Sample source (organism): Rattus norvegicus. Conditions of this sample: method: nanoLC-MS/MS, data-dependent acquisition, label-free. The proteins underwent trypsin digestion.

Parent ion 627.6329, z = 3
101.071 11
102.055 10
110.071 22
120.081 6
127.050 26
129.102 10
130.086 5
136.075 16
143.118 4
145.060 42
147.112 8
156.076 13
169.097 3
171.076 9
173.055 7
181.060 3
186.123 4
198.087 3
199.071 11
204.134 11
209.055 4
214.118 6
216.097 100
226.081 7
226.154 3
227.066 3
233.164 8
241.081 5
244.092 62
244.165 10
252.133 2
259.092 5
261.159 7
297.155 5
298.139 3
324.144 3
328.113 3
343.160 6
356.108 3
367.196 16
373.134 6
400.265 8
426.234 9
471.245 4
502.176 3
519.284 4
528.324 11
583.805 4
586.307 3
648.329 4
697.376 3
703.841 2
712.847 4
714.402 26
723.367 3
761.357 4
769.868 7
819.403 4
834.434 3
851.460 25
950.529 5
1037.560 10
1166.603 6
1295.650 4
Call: [+57.0215]-DAVNEEESVHWQRPK, probability 80%; or D[+57.0215]AVNEEESVHWQRPK, probability 10%
Positional isomers that this scan does not fully resolve.
Precursor neutral mass: 1879.877 Da
Explained peaks, assuming the first: 147.112: y1 | 244.165: y2 | 400.265: y3 | 528.324: y4 | 714.402: y5 | 851.460: y6 | 426.234: y6^2+ | 950.529: y7 | 1037.560: y8 | 519.284: y8^2+ | 1166.603: y9 | 583.805: y9^2+ | 1295.650: y10 | 648.329: y10^2+ | 712.847: y11^2+ | 769.868: y12^2+ | 819.403: y13^2+ | 173.055: b1 | 244.092: b2 | 343.160: b3 | 129.102: y1-H2O | 130.086: y1-NH3 | 226.154: y2-H2O | 697.376: y5-NH3 | 834.434: y6-NH3 | 703.841: y11-H2O^2+ | 761.357: y12-NH3^2+ | 226.081: b2-H2O | 145.060: a1 | 216.097: a2 | 186.123: internal-VN-CO | 214.118: internal-VN | 241.081: internal-EE-H2O | 259.092: internal-EE | 324.144: internal-HW | 373.134: internal-NEE | 471.245: internal-WQR | 502.176: internal-NEEE | 101.071: Imm-Q | 102.055: Imm-E | 110.071: Imm-H